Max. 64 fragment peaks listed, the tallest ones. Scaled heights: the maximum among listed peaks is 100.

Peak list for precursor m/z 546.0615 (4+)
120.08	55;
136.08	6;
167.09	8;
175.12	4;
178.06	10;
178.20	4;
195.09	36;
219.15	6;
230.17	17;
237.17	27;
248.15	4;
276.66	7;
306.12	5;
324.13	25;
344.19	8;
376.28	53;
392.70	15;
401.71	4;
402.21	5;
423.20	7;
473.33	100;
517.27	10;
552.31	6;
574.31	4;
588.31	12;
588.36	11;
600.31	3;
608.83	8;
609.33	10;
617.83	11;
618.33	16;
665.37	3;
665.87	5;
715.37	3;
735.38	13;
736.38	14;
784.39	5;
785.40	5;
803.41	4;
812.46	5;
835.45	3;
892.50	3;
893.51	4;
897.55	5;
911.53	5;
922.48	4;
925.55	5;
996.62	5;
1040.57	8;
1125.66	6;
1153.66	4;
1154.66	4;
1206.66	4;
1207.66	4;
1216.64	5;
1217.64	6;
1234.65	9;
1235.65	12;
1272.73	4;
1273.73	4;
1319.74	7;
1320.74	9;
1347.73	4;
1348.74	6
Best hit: GHEVTVLRPSASIFVDPK[+229.1629]
Certainty: near certain, 99%
Modified residues: a TMT 6/10/11-plex tag on K18
Elemental formula: C96[13C]4H162N25[15N]O28
Monoisotopic mass: 2180.2156 Da
Mass error: +0.6 ppm
Intensity explained: 67%
Backbone bonds with an ion: 10 of 17
Taxon: Mus musculus
What each peak is: y1 = 376.28; y2 = 473.33; y2++ = 237.17; y3 = 588.36; b2 = 195.09; b3 = 324.13; b4 = 423.20; b8 = 892.50; b11++ = 574.31; b12 = 1234.65; b12++ = 617.83; b13 = 1347.73; b3-H2O = 306.12; b12-H2O = 1216.64; b12-H2O++ = 608.83; b13-H2O++ = 665.37; a2 = 167.09; a12 = 1206.66; a13 = 1319.74; F immonium = 120.08; whole tag = 230.17; b12-H2O++ isotope = 609.33; b13-H2O++ isotope = 665.87; a12 isotope = 1207.66; b12-H2O isotope = 1217.64; b12 isotope = 1235.65; a13 isotope = 1320.74; b13 isotope = 1348.74

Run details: The biological material was derived from Mus musculus. Recorded for this sample: run type: fraction series; material: liver; genotype: Hlcs floxed; time: 24 h fasted; tmt mix: eGFP-injected control and iCre-injected Hlcs liver knockout; fraction: 2. The digestion used trypsin. Data were collected with HCD fragmentation on Orbitrap Fusion Lumos.